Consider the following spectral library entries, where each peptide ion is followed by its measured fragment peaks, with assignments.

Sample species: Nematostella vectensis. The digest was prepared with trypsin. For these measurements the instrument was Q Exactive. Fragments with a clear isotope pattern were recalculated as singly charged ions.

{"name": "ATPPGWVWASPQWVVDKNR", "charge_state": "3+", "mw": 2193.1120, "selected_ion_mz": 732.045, "peakList": [[2022.033,100,"y17"],[1819.931,33],[1559.832,22],[1299.681,19,"y11"],[631.352,19,"y5"],[1141.611,19,"y9"],[916.498,18,"y7"],[881.429,15],[1106.541,15],[159.092,14,"imm W"],[1079.594,13],[1924.984,12,"y16"],[730.422,11,"y6"],[260.106,10],[829.455,10],[1485.754,10,"y12"],[532.284,9,"y4"],[942.536,9],[1412.762,9],[355.076,9],[1228.645,9,"y10"],[417.257,8,"y3"],[2006.007,7],[226.119,6,"internal PQ"],[1670.859,6],[863.419,5],[602.326,5],[794.398,5],[537.282,5,"internal PPGWV"],[1584.824,5,"y13"],[407.176,5],[723.363,4,"internal PPGWVW"],[1292.618,4],[1106.569,3],[402.246,3],[704.400,3],[2004.025,3,"y17-H2O"],[619.308,3],[802.424,3],[160.043,3],[1421.747,3],[365.715,3,"y6++"],[341.160,3,"internal PGW"],[243.080,3],[915.504,2],[175.119,2,"y1"],[642.335,2,"y16+++"],[618.304,2],[1078.569,2],[316.178,2,"y5++"],[438.215,2,"internal PPGW"],[233.041,2],[654.830,2],[173.092,2,"b2"],[703.388,2],[531.288,2],[303.177,2],[369.178,2],[591.309,2],[440.229,2,"internal PGWV"],[914.462,1,"y15++"],[209.132,1,"y3++"],[251.052,1],[890.472,1]]}
Probability: 99%

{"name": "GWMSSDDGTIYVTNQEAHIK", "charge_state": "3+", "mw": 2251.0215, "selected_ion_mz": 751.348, "peakList": [[244.108,100,"b2"],[993.445,68],[394.154,67],[216.113,64,"a2"],[281.070,47],[132.081,46],[1202.615,45,"y10"],[940.482,42,"y8"],[187.087,32],[1039.552,28,"y9"],[992.445,22],[136.076,20,"imm Y"],[268.104,18],[110.072,16,"imm H"],[479.244,16],[104.053,13,"imm M"],[1315.683,12,"y11"],[129.103,11,"y1-H2O"],[397.257,11,"y3"],[251.150,11,"internal HI"],[1120.514,11],[545.181,10],[458.151,9],[839.443,9,"y7"],[468.292,9,"y4"],[130.066,9],[147.113,8,"y1"],[159.092,8,"imm W"],[199.086,7],[527.173,7],[507.238,7],[250.094,6],[253.075,6],[120.081,6],[322.187,6,"internal AHI"],[381.187,6],[658.267,5],[225.098,5],[1204.610,5],[260.197,5,"y2"],[175.119,5],[939.439,5,"y17++"],[219.080,5,"internal MS"],[127.087,5],[681.298,4],[375.148,4,"b3"],[223.155,3,"internal HI-CO"],[130.086,3,"y1-NH3"],[893.441,3],[943.422,3],[794.374,3],[1185.588,3,"y10-NH3"],[597.338,3,"y5"],[171.092,2],[563.200,2],[1056.503,2],[725.387,2,"y6"],[581.262,2],[366.163,2],[187.071,2],[371.117,2],[282.124,2],[996.458,2,"y18-NH3++"],[571.234,2]]}
Probability: 99%

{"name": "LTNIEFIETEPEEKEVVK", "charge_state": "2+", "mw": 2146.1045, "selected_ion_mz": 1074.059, "peakList": [[2147.112,100,"precursor"],[1316.657,52,"y11"],[957.524,43,"y8"],[1576.814,38,"y13"],[1429.740,36,"y12"],[1705.857,29,"y14"],[1187.615,27,"y10"],[329.181,23,"b3"],[811.422,13],[718.378,13,"b6"],[311.171,13,"b3-H2O"],[414.270,11,"a4"],[1298.647,11,"y11-H2O"],[1086.557,11,"y9"],[200.140,10,"internal NI-CO"],[442.266,9,"b4"],[357.177,9,"internal NIE"],[701.356,8,"b6-NH3"],[1535.836,8],[571.312,8,"b5"],[246.182,8,"y2"],[458.224,7,"internal TNIE"],[712.349,7,"internal PEEKEV"],[975.016,7],[228.134,6,"internal NI"],[484.241,6,"internal PEEK"],[700.368,6,"b6-H2O"],[602.381,5,"y5"],[216.097,5,"internal TN"],[227.103,5,"internal EP"],[768.404,5],[390.202,5,"internal IEF"],[1170.559,5],[554.285,5,"b5-NH3"],[1740.875,5],[215.139,4,"b2"],[814.430,4,"b7-NH3"],[731.431,4,"y6"],[1065.058,4,"precursor-H2O++"],[587.284,4],[345.249,4,"y3"],[613.286,4,"internal PEEKE"],[605.294,4],[768.923,3],[1687.843,3,"y14-H2O"],[243.133,3,"internal IE"],[413.204,3],[197.128,3,"b2-H2O"],[356.145,3,"internal EPE"],[326.170,3],[942.460,3,"b16-H2O++"],[543.313,3,"a5"],[1688.817,2,"y14-NH3"],[526.289,2],[440.215,2],[683.339,2],[673.356,2],[831.455,2,"b7"],[813.441,2,"b7-H2O"],[277.118,2,"internal EF"],[474.294,2,"y4"],[1031.488,2],[1043.527,2,"b9-H2O"],[397.246,2]]}
Probability: 99%

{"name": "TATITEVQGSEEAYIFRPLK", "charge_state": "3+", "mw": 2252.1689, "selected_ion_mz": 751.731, "peakList": [[1866.957,100,"y16"],[1409.742,49,"y12"],[1636.869,39,"y14"],[1537.802,34,"y13"],[2081.090,29,"y18"],[1980.048,26,"y17"],[256.129,25,"b3-H2O"],[1520.776,25,"y13-NH3"],[1765.912,25,"y15"],[173.092,22,"b2"],[187.144,21,"internal TI-CO"],[936.571,19,"y7"],[1503.806,19],[773.506,18,"y6"],[274.140,17,"b3"],[1007.608,16,"y8"],[231.098,15,"internal TE"],[2219.080,13],[233.165,13],[660.419,12,"y5"],[1346.735,12],[1136.655,12,"y9"],[802.439,11],[2742.317,10],[159.092,10],[369.213,9,"b4-H2O"],[215.139,9,"internal TI"],[1460.816,9],[513.355,8,"y4"],[1848.940,8,"y16-H2O"],[357.250,8,"y3"],[1063.503,8],[1352.723,8,"y11"],[1747.901,8,"y15-H2O"],[341.217,7],[228.134,7,"internal VQ"],[930.501,7],[913.475,7],[2064.087,7],[1419.721,6],[730.416,6],[847.423,5],[760.400,5,"y13-H2O++"],[804.378,5],[330.165,5,"internal TEV"],[1266.680,5],[2789.438,5],[1742.859,5],[2724.329,4],[201.124,4],[1185.604,4],[175.120,4],[1852.981,4],[905.438,4],[169.134,4],[661.441,4],[282.180,4],[2744.351,4],[876.489,4],[197.128,4,"internal TI-H2O"],[226.119,4],[478.267,4],[203.103,4,"internal TE-CO"],[772.384,4]]}
Probability: 99%

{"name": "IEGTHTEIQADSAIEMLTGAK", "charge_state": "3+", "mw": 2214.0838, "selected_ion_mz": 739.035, "peakList": [[2100.994,100],[749.386,76,"y7"],[223.108,63],[1097.595,54],[251.102,52],[863.495,48],[1026.561,46],[862.470,45,"y8"],[1009.495,39,"b9"],[881.435,38,"b8"],[1888.922,35],[2003.945,32],[620.347,31,"y6"],[2008.028,31],[1631.779,31],[768.353,28,"b7"],[2215.120,27],[1228.639,26],[728.370,25],[382.143,24],[700.445,23],[376.219,23,"y4"],[933.508,23,"y9"],[299.172,21],[1135.562,19,"y11"],[1264.572,19,"b12-H2O"],[1206.605,18,"y12"],[1020.540,17,"y10"],[243.133,17,"b2"],[215.139,17,"a2"],[565.311,16],[187.072,16],[1234.670,16],[213.087,16],[901.447,14],[159.076,14],[940.453,13],[1475.752,13],[1013.503,13],[275.171,13,"y3"],[848.524,12],[602.393,12],[489.305,12,"y5"],[1282.588,12,"b12"],[864.481,12],[2082.985,11],[1459.704,11],[2225.089,11],[898.465,10],[809.413,10],[453.180,10],[1335.623,10,"b13-H2O"],[751.380,10],[896.407,10],[186.087,9],[260.197,9],[175.119,9],[158.093,9],[159.092,9],[767.364,9],[1335.609,9],[639.311,8,"b6"],[359.264,8],[442.227,8,"internal EIQA"]]}
Probability: 99%